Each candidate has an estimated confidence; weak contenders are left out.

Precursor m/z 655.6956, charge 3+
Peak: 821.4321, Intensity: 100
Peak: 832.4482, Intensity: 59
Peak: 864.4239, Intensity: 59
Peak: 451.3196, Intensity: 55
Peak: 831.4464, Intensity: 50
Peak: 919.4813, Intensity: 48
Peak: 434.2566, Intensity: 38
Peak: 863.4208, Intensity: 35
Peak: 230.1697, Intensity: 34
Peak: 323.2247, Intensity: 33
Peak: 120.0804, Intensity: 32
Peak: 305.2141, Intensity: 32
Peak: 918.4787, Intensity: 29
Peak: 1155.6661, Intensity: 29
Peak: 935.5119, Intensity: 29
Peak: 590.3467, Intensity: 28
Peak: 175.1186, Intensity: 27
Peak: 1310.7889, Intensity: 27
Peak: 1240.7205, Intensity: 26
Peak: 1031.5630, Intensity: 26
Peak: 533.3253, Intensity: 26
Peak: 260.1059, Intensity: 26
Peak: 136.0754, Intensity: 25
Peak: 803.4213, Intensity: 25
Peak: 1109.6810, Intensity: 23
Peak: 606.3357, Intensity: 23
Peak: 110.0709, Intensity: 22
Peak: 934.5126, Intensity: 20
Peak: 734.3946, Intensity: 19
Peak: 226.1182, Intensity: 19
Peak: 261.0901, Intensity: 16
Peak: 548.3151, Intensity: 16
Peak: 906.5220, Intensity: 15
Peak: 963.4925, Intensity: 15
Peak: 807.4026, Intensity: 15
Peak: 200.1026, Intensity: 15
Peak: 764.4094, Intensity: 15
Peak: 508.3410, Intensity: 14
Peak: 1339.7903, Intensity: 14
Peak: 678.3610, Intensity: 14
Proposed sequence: [TMTpro]-EVGSSGLLSPQFQGVR [99%]
Matched intensity: 43%
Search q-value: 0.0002
Taxon: Mus musculus
Precursor neutral mass: 1964.065 Da
Peaks accounted for: 120.0804: imm(F); 175.1186: y1+; 305.2141: cleaved tag; 434.2566: b1+; 533.3253: b2+; 590.3467: b3+; 606.3357: y5+; 734.3946: y6+; 764.4094: b5+; 803.4213: b6-H2O+; 821.4321: b6+; 831.4464: y7+; 906.5220: a7+; 918.4787: y8+; 934.5126: b7+; 1031.5630: y9+

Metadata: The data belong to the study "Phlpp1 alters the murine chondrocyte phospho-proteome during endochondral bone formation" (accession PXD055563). Source organism: Mus musculus. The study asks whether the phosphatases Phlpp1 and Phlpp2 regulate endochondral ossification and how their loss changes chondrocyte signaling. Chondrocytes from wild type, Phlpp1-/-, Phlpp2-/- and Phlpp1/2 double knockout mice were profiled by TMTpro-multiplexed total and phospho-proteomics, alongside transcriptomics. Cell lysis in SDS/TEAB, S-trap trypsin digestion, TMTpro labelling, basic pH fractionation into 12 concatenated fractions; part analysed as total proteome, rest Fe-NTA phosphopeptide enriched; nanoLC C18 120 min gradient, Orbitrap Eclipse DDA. Sample conditions: material: chondrocytes; extract: total protein (unenriched); fraction: 05. Digest: trypsin.